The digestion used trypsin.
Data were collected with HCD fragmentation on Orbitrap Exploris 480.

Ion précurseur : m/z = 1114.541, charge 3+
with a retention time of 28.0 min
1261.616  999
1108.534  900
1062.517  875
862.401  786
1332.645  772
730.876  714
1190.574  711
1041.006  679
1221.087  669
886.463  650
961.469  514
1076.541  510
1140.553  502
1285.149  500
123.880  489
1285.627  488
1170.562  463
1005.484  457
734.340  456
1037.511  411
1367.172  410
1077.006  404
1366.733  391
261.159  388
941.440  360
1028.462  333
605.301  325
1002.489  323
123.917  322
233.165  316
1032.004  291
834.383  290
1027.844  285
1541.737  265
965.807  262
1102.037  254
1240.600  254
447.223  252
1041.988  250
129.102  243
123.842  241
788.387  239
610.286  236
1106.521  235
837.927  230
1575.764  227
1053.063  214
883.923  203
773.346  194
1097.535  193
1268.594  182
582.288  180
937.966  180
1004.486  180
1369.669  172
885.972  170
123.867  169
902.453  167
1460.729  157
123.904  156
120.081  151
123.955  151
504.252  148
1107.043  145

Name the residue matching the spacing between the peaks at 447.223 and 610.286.
They sit 163.063 apart, and that matches tyrosine (Y) (residue mass 163.063).

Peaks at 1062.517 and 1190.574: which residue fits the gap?
Spacing 128.057 -> glutamine (Q), residue mass 128.059.

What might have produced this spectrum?
1. LFADYYKTHEAQAEVDKAAQTVQETNNTR (prob. 0.99)

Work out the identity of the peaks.
- y11, 1261.616
- precursor-H2O 3+, 1108.534
- y9, 1062.517
- y7, 862.401
- y12, 1332.645
- y13 2+, 730.876
- y10, 1190.574
- b18 2+, 1041.006
- y22 2+, 1221.087
- y8, 961.469
- b20 2+, 1140.553
- y23 2+, 1285.149
- y21 2+, 1170.562
- b17 2+, 1005.484
- y6, 734.340
- y19 2+, 1037.511
- b2, 261.159
- b16 2+, 941.440
- y5, 605.301
- b8, 1002.489
- a2, 233.165
- b18-H2O 2+, 1032.004
- b14 2+, 834.383
- y20 2+, 1102.037
- b22 2+, 1240.600
- b4, 447.223
- y14 2+, 788.387
- b5, 610.286
- y15 2+, 837.927
- y14, 1575.764
- b15 2+, 883.923
- b6, 773.346
- b10, 1268.594
- a5, 582.288
- y17 2+, 937.966
- y16 2+, 902.453
- y13, 1460.729
- imm(F), 120.081
- y4, 504.252

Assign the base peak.
At m/z 1261.616: y11, corresponding to the last 11 residues (AQTVQETNNTR), charge 1+.

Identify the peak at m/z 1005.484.
For m/z 1005.484, the assignment is b17 2+: the first 17 residues (LFADYYKTHEAQAEVDK), charge 2+.

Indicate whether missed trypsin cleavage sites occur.
2; cleavage was missed after K7 and K17.

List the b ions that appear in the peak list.
b2, b4, b5, b6, b8, b10, b14, b15, b16, b17, b18, b20 and b22.